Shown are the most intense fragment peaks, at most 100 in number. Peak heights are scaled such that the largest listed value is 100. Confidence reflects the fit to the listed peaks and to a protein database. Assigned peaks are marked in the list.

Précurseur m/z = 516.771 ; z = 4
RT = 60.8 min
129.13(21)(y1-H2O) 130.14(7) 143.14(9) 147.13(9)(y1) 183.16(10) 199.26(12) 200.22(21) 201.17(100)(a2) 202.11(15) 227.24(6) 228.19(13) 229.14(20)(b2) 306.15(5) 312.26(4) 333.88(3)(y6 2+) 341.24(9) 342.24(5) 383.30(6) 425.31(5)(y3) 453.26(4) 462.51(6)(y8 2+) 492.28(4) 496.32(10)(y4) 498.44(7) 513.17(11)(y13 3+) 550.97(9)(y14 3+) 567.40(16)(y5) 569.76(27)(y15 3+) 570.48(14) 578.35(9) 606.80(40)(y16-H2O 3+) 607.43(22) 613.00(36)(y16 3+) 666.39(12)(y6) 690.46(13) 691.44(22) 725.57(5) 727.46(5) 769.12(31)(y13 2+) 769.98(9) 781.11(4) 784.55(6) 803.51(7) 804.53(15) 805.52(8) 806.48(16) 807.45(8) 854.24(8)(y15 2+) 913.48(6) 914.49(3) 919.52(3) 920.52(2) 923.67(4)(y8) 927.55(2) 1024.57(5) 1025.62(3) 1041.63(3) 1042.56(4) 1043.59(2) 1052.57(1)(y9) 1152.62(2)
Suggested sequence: DLEGLSQRLEEKVAAYDK (0.99)
Chemical formula: C89H146N24O32 | Bonds covered: 11 of 17 | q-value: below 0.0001 | From protein: Myosin-9 (Myh9, Q8VDD5) | Protein positions: 1393-1410

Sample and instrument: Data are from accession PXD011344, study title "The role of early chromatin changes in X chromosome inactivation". Source species: Mus musculus. Recorded for this sample: strain: TX1072 female embryonic stem cell line or derived clone; material: embryonic stem cell nuclear extract; extract: anti-FLAG immunoprecipitation, on-bead digest. The digest was prepared with trypsin. Which instrument and fragmentation? Orbitrap Fusion and HCD. Fragment masses are of low resolution, good to about 0.5 m/z.